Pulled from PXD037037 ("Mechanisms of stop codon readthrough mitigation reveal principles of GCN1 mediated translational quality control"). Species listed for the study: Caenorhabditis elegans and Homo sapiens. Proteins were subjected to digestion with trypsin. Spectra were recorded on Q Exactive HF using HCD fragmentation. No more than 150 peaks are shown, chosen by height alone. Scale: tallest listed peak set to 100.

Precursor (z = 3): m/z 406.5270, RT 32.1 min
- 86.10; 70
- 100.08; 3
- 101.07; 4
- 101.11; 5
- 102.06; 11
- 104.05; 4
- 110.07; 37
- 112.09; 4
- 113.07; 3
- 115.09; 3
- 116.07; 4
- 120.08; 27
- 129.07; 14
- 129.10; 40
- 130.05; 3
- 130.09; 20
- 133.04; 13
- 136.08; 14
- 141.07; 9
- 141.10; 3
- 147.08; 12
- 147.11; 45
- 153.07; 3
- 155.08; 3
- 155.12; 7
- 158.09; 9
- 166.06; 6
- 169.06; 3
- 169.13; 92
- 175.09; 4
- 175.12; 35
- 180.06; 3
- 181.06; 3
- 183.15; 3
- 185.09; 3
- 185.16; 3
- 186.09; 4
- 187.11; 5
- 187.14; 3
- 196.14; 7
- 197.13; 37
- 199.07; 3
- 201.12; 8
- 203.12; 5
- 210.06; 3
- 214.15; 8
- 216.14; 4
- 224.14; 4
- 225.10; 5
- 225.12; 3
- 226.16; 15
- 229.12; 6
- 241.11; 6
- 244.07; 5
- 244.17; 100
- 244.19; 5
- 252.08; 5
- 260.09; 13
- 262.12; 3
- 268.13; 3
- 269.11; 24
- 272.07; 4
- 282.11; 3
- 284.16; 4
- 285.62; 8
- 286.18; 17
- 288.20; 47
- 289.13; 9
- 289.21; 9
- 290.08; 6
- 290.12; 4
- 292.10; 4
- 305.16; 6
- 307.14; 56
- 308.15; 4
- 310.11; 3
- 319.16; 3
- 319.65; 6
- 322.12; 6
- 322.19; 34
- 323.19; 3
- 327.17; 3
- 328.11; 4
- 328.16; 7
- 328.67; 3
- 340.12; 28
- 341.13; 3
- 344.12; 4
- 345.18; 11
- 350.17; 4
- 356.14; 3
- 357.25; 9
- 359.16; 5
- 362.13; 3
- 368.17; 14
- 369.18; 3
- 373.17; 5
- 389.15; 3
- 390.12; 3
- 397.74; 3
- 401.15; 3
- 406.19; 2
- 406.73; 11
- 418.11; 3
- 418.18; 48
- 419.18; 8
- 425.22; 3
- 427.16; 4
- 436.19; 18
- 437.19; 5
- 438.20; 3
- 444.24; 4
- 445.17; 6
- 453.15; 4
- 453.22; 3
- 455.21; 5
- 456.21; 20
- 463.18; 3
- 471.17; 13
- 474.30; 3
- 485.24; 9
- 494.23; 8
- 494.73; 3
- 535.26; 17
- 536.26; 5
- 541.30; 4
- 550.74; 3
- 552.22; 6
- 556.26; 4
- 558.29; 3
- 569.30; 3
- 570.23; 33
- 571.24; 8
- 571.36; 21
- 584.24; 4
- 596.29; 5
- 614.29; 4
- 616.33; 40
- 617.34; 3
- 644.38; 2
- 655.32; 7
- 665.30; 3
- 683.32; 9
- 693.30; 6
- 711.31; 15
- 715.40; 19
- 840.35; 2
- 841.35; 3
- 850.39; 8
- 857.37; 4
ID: VMHSDIVEC(cam)K
Confidence: almost certain, 99%
PTMs: carbamidomethylation on C9
Molecular formula: C50H84N14O17S2
Theoretical neutral mass: 1216.5580 Da
Share of listed intensity explained: 38%
Bond coverage: 8 of 9
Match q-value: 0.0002
Taxon: Caenorhabditis elegans
Observed mass: 1216.559 Da
Order taken from the database: V1-M2
Ion assignments: 86.10 L/I immonium; 101.11 K immonium; 102.06 E immonium; 104.05 M immonium; 110.07 H immonium; 129.10 y1-H2O; 130.09 y1-NH3; 133.04 C(cam) immonium; 147.11 y1; 203.12 a2; 268.13 y4²⁺; 285.62 b5²⁺; 289.13 y2-H2O; 290.12 y2-NH3; 307.14 y2; 308.15 y2 isotope; 322.12 internal HSD-H2O; 340.12 internal HSD; 341.13 internal HSD isotope; 350.17 b3-H2O; 356.14 internal MHS; 368.17 b3; 369.18 b3 isotope; 389.15 internal VEC(cam); 418.18 y3-H2O; 419.18 y3-H2O isotope; 436.19 y3; 437.19 y3 isotope; 455.21 b4; 471.17 internal MHSD; 494.23 y8²⁺; 494.73 y8²⁺ isotope; 535.26 y4; 536.26 y4 isotope; 550.74 y9-H2O²⁺; 552.22 b5-H2O; 570.23 b5; 571.24 b5 isotope; 655.32 a6; 665.30 b6-H2O; 683.32 b6; 850.39 y7